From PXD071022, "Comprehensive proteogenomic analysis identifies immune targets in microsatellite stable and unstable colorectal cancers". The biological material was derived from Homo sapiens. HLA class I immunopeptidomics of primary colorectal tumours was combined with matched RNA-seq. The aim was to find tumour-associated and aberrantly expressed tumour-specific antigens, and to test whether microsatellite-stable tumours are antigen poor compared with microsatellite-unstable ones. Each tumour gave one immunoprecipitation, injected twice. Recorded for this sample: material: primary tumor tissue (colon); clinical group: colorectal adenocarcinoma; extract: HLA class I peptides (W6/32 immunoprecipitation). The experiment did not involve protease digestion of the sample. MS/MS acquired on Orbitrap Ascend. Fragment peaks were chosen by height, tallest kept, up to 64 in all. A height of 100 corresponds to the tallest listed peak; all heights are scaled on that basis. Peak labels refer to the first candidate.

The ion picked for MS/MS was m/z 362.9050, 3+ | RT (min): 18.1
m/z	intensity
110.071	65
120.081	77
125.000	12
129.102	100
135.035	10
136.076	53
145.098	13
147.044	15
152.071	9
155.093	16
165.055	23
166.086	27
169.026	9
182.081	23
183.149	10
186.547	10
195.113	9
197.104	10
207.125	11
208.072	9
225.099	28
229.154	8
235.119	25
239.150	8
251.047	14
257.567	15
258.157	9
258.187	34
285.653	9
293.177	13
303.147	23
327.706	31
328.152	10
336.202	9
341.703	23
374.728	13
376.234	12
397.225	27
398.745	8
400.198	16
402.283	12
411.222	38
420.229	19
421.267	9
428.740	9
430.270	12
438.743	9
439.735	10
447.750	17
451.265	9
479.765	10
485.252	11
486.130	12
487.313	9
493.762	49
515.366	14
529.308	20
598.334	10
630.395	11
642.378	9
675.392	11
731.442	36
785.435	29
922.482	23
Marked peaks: {"y4": 515.366, "y4^2": 258.187, "y5": 630.395, "y6": 731.442, "y7^2": 430.270, "y7-H2O^2": 421.267}
First choice: KVKTDVRKL, probability 90%
Formula: C48H91N15O13 | Calculated mass: 1085.6921 Da | Precursor error: +1.0 ppm | Cleavages seen: 4 of 8 | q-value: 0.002 | Organism: Homo sapiens | Order not shown by the fragments: K1-V2, V6-L9